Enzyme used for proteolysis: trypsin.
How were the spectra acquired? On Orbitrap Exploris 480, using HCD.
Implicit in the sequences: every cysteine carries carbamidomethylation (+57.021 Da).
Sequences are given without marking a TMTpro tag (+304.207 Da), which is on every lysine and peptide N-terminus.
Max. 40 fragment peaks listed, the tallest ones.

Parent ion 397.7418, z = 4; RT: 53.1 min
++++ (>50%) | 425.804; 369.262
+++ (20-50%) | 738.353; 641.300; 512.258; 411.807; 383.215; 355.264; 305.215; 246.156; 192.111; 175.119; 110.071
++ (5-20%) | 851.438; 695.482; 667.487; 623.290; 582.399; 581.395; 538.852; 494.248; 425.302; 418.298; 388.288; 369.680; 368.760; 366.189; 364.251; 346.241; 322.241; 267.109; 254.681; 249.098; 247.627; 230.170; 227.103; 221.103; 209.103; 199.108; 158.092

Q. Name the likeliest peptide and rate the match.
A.
1. KLPEEHAR 0.99

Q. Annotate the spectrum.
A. [(369.26, "b1++"), (425.80, "b2++"), (110.07, "imm. H"), (175.12, "y1"), (738.35, "y6"), (246.16, "y2"), (383.22, "y3"), (512.26, "y4"), (305.22, "cleaved tag"), (192.11, "y3++"), (641.30, "y5"), (623.29, "y5-H2O"), (247.63, "y4-H2O++"), (249.10, "internal-EH-H2O"), (227.10, "internal-PE"), (209.10, "internal-HA"), (369.68, "y6++"), (199.11, "internal-PE-CO"), (267.11, "internal-EH"), (158.09, "y1-NH3"), (494.25, "y4-H2O"), (538.85, "b4++"), (366.19, "y3-NH3"), (851.44, "y7")]

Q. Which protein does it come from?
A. Protein kinase C iota type (PRKCI, P41743), residues 349 to 356 (not unique: other genes encoding it, 1).

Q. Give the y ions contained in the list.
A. y1, y2, y3, y4, y5, y6 and y7.

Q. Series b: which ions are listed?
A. b1, b2 and b4.

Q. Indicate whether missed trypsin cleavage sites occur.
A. Missed after K1; count 1.